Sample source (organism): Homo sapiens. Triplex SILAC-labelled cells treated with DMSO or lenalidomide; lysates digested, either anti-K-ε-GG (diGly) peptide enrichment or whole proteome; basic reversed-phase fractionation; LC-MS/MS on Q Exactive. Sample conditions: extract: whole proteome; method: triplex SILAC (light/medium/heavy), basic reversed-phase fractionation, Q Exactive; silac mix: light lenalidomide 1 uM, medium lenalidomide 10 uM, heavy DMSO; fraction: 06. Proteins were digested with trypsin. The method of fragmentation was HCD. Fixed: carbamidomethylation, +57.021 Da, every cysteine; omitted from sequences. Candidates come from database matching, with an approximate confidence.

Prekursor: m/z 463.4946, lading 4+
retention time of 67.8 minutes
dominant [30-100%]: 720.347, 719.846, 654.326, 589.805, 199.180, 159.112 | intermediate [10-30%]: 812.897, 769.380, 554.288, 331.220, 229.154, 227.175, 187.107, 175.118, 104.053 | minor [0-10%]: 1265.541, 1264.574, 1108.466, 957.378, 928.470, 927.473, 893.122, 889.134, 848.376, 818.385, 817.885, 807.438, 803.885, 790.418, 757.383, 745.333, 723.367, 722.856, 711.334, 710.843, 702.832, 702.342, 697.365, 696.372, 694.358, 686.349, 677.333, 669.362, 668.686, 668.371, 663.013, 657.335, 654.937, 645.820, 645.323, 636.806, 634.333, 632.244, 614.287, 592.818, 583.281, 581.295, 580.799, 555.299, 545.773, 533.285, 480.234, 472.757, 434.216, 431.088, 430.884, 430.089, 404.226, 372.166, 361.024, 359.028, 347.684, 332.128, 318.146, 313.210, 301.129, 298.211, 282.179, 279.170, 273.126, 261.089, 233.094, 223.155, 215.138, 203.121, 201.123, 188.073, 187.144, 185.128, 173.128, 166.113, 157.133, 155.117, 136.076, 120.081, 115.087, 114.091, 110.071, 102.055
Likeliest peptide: ILSVMEAYHLSFERR (confidence 99%)
Modifications: none
Matched intensity: 81%
Cleavages seen: 11 of 14
Organism: Homo sapiens
Precursor neutral mass: 1849.949 Da
Residues whose order the peaks leave open: S11-E13
Ion assignments: 175.118 [y1], 331.220 [y2], 166.113 [y2++], 694.358 [y5], 347.684 [y5++], 807.438 [y6], 404.226 [y6++], 472.757 [y7++], 554.288 [y8++], 589.805 [y9++], 654.326 [y10++], 719.846 [y11++], 480.234 [y11+++], 769.380 [y12++], 812.897 [y13++], 227.175 [b2], 313.210 [y2-H2O], 677.333 [y5-NH3], 790.418 [y6-NH3], 927.473 [y7-NH3], 545.773 [y8-NH3++], 580.799 [y9-H2O++], 581.295 [y9-NH3++], 645.323 [y10-H2O++], 710.843 [y11-H2O++], 711.334 [y11-NH3++], 803.885 [y13-H2O++], 199.180 [a2], 159.112 [internal-SV-CO], 173.128 [internal-LS-CO], 187.107 [internal-SV], 201.123 [internal-LS], 233.094 [internal-ME-CO], 261.089 [internal-ME], 301.129 [internal-YH], 318.146 [internal-SVM], 332.128 [internal-MEA], 372.166 [internal-AYH], 102.055 [imm. E], 104.053 [imm. M], 110.071 [imm. H], 120.081 [imm. F], 136.076 [imm. Y], 645.820 [y10-H2O++ isotope], 720.347 [y11++ isotope], 928.470 [y7-NH3 isotope]